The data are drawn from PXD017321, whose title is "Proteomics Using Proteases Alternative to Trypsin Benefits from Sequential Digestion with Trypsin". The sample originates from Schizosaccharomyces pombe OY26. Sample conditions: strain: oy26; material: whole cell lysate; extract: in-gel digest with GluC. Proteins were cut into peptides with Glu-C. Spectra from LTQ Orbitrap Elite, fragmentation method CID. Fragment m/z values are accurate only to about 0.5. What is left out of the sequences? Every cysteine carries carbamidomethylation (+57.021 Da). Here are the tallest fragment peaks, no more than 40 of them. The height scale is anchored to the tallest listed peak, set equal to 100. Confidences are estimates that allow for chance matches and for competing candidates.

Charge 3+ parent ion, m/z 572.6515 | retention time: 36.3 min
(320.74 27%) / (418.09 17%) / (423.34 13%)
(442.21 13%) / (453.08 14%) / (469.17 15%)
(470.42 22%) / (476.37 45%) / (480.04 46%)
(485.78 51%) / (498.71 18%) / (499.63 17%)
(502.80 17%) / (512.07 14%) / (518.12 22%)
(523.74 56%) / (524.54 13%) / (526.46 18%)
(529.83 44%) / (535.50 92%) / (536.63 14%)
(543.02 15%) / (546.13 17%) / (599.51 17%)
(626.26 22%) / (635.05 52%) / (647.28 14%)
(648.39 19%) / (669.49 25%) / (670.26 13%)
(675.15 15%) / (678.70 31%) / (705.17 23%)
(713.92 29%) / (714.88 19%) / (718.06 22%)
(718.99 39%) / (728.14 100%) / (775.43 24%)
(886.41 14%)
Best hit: RVLRDSKVDKASVNE
Assignment confidence: 0.90
Modifications: none; Error: +0.0 ppm; Share of listed intensity explained: 48%; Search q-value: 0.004; Source protein: Probable heat shock protein ssa2 (ssa2, O59855); Protein positions: 317-331; Residues whose order the peaks leave open: R1-D5, S6-D9
Peak labels: 647.28: y6, 320.74: b5++, 535.50: b9++, 599.51: b10++, 635.05: b11++, 678.70: b12++, 728.14: b13++, 485.78: b13+++, 523.74: b14+++, 526.46: b9-H2O++, 669.49: b12-H2O++, 718.99: b13-H2O++